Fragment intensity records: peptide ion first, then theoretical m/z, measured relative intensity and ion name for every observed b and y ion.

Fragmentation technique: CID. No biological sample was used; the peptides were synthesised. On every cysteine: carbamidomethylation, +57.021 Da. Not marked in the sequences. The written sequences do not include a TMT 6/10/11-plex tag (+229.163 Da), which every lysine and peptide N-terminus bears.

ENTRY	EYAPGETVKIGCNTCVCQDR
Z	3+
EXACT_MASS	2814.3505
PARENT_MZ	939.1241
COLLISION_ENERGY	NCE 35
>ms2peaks
359.213 : 20 = b1
418.204 : 2 = y3
522.276 : 32 = b2
578.235 : 9 = y4
593.313 : 48 = b3
677.304 : 4 = y5
690.366 : 2 = b4
691.784 : 1 = y11 2+
717.406 : 43 = b9 2+
747.387 : 5 = b5
773.948 : 39 = b10 2+
802.458 : 16 = b11 2+
837.334 : 10 = y6
870.413 : 22 = y12 2+
876.430 : 20 = b6
882.474 : 10 = b12 2+
919.947 : 7 = y13 2+
970.471 : 26 = y14 2+
977.478 : 9 = b7
990.019 : 6 = b14 2+
1034.992 : 5 = y15 2+
1052.425 : 8 = y8
1063.503 : 6 = y16 2+
1070.034 : 19 = b15 2+
1076.546 : 8 = b8
1112.030 : 100 = y17 2+
1119.569 : 17 = b16 2+
1147.548 : 28 = y18 2+
1199.584 : 8 = b17 2+
1212.455 : 7 = y9
1229.080 : 38 = y19 2+
1263.613 : 6 = b18 2+
1269.477 : 46 = y10
1321.127 : 82 = b19 2+
1382.561 : 17 = y11
1433.804 : 3 = b9
1546.888 : 3 = b10
1739.819 : 4 = y12
$$$$

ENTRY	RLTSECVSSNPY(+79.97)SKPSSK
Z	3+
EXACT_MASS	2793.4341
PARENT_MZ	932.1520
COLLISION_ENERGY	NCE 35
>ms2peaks
344.221 : 2 = b4 2+
376.276 : 13 = y1
386.271 : 6 = b1
408.742 : 2 = b5 2+
463.308 : 11 = y2
488.758 : 5 = b6 2+
499.355 : 5 = b2
502.829 : 12 = y5 2+
538.292 : 5 = b7 2+
546.345 : 10 = y6 2+
550.340 : 5 = y3
600.403 : 5 = b3
625.324 : 4 = b9 2+
647.393 : 72 = y4
667.860 : 23 = y7 2+
682.346 : 26 = b10 2+
687.435 : 9 = b4
716.386 : 100 = y8 2+
730.872 : 11 = b11 2+
773.408 : 23 = y9 2+
816.478 : 28 = b5
852.387 : 39 = b12 2+
860.440 : 43 = y11 2+
895.903 : 39 = b13 2+
909.974 : 31 = y12 2+
976.508 : 9 = b6
989.989 : 9 = y13 2+
1004.650 : 5 = y5
1054.510 : 1 = y14 2+
1074.532 : 39 = b14 2+
1075.577 : 31 = b7
1091.682 : 11 = y6
1098.026 : 5 = y15 2+
1148.550 : 7 = y16 2+
1162.609 : 10 = b8
1166.574 : 2 = b16 2+
1205.092 : 21 = y17 2+
1249.641 : 9 = b9
1334.712 : 4 = y7
1363.684 : 32 = b10
1431.765 : 10 = y8
1719.872 : 2 = y11
$$$$

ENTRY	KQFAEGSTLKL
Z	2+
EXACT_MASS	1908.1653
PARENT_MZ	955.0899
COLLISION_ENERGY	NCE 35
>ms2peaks
488.797 : 1 = y7 2+
489.360 : 13 = y2
524.316 : 8 = y8 2+
560.332 : 3 = b6 2+
587.428 : 19 = b1
597.850 : 4 = y9 2+
602.444 : 4 = y3
603.848 : 3 = b7 2+
654.372 : 43 = b8 2+
703.492 : 8 = y4
710.914 : 12 = b9 2+
715.487 : 16 = b2
790.524 : 6 = y5
847.545 : 38 = y6
862.555 : 13 = b3
889.543 : 100 = b10 2+
933.592 : 36 = b4
976.588 : 9 = y7
1047.625 : 9 = y8
1062.635 : 27 = b5
1119.656 : 4 = b6
1194.693 : 16 = y9
1206.688 : 3 = b7
1307.736 : 8 = b8
1322.752 : 17 = y10
1420.820 : 9 = b9
$$$$

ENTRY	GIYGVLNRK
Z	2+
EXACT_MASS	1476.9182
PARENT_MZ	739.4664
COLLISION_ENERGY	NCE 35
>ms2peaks
287.192 : 44 = b1
376.276 : 98 = y1
400.276 : 69 = b2
458.301 : 8 = y6 2+
532.377 : 13 = y2
539.832 : 11 = y7 2+
551.832 : 33 = b8 2+
563.339 : 51 = b3
596.374 : 10 = y8 2+
620.361 : 34 = b4
646.420 : 23 = y3
719.429 : 75 = b5
759.504 : 44 = y4
832.513 : 30 = b6
858.572 : 15 = y5
915.594 : 69 = y6
946.556 : 16 = b7
1078.657 : 100 = y7
1102.657 : 64 = b8
1191.741 : 15 = y8
$$$$

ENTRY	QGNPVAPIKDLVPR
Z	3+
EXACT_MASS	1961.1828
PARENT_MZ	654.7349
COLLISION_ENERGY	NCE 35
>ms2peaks
272.172 : 6 = y2
358.229 : 5 = b1
371.240 : 2 = y3
415.250 : 3 = b2
478.808 : 2 = y6 2+
484.324 : 48 = y4
529.293 : 31 = b3
583.877 : 13 = y8 2+
599.351 : 3 = y5
619.395 : 9 = y9 2+
626.346 : 3 = b4
682.427 : 5 = b9 2+
717.456 : 21 = y11 2+
725.414 : 8 = b5
739.940 : 100 = b10 2+
774.477 : 3 = y12 2+
796.451 : 28 = b6
802.988 : 14 = y13 2+
846.016 : 25 = b12 2+
893.504 : 2 = b7
894.543 : 8 = b13 2+
956.609 : 2 = y6
1166.746 : 11 = y8
1237.783 : 5 = y9
1433.904 : 1 = y11
$$$$

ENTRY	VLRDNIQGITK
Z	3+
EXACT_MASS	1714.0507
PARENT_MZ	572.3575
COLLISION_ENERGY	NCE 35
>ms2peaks
188.642 : 3 = y1 2+
239.165 : 2 = y2 2+
299.716 : 9 = b3 2+
324.218 : 1 = y4 2+
329.239 : 10 = b1
357.229 : 43 = b4 2+
376.276 : 54 = y1
388.247 : 3 = y5 2+
414.250 : 30 = b5 2+
442.323 : 14 = b2
470.793 : 14 = b6 2+
477.323 : 100 = y2
501.811 : 18 = y7 2+
534.822 : 77 = b7 2+
559.324 : 18 = y8 2+
590.407 : 25 = y3
598.424 : 1 = b3
619.875 : 43 = b9 2+
637.375 : 3 = y9 2+
647.429 : 87 = y4
670.398 : 15 = b10 2+
693.917 : 29 = y10 2+
713.451 : 13 = b4
775.488 : 22 = y5
827.494 : 7 = b5
888.572 : 7 = y6
940.578 : 7 = b6
1002.615 : 11 = y7
1068.636 : 4 = b7
1117.641 : 3 = y8
1125.658 : 3 = b8
1238.742 : 4 = b9
1339.790 : 1 = b10
$$$$

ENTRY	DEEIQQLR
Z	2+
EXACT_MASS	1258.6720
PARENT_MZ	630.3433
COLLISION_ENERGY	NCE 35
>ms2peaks
272.664 : 2 = y4 2+
288.203 : 6 = y2
345.197 : 46 = b1
416.262 : 14 = y3
474.240 : 42 = b2
544.320 : 19 = y4
603.282 : 100 = b3
657.404 : 60 = y5
716.366 : 55 = b4
786.447 : 52 = y6
844.425 : 51 = b5
915.489 : 61 = y7
972.484 : 84 = b6
1085.568 : 48 = b7
$$$$

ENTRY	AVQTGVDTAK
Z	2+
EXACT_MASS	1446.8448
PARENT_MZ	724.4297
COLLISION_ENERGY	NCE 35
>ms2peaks
301.207 : 26 = b1
376.276 : 36 = y1
400.276 : 30 = b2
447.313 : 11 = y2
528.334 : 31 = b3
548.361 : 100 = y3
574.330 : 3 = y9 2+
629.382 : 24 = b4
663.387 : 30 = y4
686.403 : 28 = b5
762.456 : 8 = y5
785.472 : 15 = b6
819.477 : 30 = y6
900.499 : 89 = b7
920.525 : 34 = y7
1001.547 : 9 = b8
1048.584 : 16 = y8
1072.584 : 13 = b9
1147.652 : 20 = y9
$$$$

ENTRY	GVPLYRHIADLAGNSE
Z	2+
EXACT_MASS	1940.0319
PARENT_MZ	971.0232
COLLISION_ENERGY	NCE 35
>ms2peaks
287.192 : 5 = b1
386.260 : 22 = b2
477.194 : 2 = y5
483.313 : 2 = b3
513.746 : 1 = y10 2+
583.356 : 7 = b8 2+
590.278 : 9 = y6
591.797 : 2 = y11 2+
596.397 : 9 = b4
618.874 : 13 = b9 2+
676.388 : 100 = b10 2+
705.305 : 2 = y7
732.930 : 34 = b11 2+
759.460 : 20 = b5
768.448 : 42 = b12 2+
776.342 : 5 = y8
778.397 : 5 = y14 2+
796.959 : 11 = b13 2+
827.931 : 2 = y15 2+
853.981 : 58 = b14 2+
889.426 : 5 = y9
897.497 : 35 = b15 2+
915.561 : 12 = b6
1026.485 : 6 = y10
1052.620 : 6 = b7
1165.704 : 11 = b8
1182.586 : 6 = y11
1236.741 : 7 = b9
1345.650 : 5 = y12
1351.768 : 28 = b10
1458.734 : 1 = y13
1464.852 : 3 = b11
1535.890 : 2 = b12
1555.786 : 39 = y14
1592.911 : 1 = b13
1654.855 : 2 = y15
$$$$